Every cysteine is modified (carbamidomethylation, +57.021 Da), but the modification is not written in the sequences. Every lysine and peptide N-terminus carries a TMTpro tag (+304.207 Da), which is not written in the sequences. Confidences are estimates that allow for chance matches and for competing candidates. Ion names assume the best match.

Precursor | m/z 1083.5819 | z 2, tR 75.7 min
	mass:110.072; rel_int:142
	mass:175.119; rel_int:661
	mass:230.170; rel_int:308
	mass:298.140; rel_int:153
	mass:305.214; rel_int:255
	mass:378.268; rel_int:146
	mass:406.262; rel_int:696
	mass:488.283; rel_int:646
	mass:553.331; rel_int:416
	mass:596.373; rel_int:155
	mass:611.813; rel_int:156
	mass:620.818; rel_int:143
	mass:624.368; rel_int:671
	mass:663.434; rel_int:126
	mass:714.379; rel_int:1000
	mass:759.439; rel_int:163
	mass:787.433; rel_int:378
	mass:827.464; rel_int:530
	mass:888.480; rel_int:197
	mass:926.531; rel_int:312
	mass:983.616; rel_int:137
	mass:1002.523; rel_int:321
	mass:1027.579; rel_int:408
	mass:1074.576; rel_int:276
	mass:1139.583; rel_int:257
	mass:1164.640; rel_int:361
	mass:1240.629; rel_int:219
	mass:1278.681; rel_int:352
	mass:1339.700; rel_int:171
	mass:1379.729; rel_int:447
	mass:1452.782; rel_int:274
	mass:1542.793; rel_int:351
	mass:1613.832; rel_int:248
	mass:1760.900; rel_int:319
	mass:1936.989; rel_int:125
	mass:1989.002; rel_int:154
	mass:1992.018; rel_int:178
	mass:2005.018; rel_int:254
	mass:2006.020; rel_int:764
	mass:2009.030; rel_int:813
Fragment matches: 714.379 (y6+) | 406.262 (b1+) | 624.368 (b3+) | 175.119 (y1+) | 488.283 (y4+) | 827.464 (y7+) | 1379.729 (y12+) | 553.331 (b2+) | 1027.579 (y9+) | 787.433 (b4+) | 1164.640 (y10+) | 1278.681 (y11+) | 1542.793 (y13+) | 1002.523 (b6+) | 1760.900 (y15+) | 926.531 (y8+) | 1074.576 (p-H2O++) | 1452.782 (b10+) | 1139.583 (b7+) | 305.214 (cleaved tag) | 1613.832 (y14+) | 1240.629 (b8+) | 888.480 (b5+) | 1339.700 (b9+) | 759.439 (a4+) | 611.813 (b8-H2O++) | 596.373 (a3+) | 298.140 (internal PEA) | 378.268 (a1+) | 620.818 (b8++) | 110.072 (H immonium)
Best candidate: TFAYTNHTVLPEALER (confidence 99%)
PTMs: only the fixed ones | Chemical formula: C92[13C]7H153N23[15N]2O29 | Calculated monoisotopic mass: 2165.1442 Da | Precursor mass error: +2.3 ppm | Matched intensity: 79% | Bonds covered: 12 of 15 | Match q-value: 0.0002 | Protein match: Glycogen phosphorylase, liver form (PYGL, P06737) | Protein's organism: Homo sapiens | Observed mass: 2165.149 Da | Stretches of unproven order: P11-E12, A13-E15

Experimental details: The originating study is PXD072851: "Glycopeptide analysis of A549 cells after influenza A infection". Experimental condition: organism: Homo sapiens; influenza A virus; strain: A549; material: cells; fraction: F14. Digestion enzyme: trypsin. Frag. method: HCD.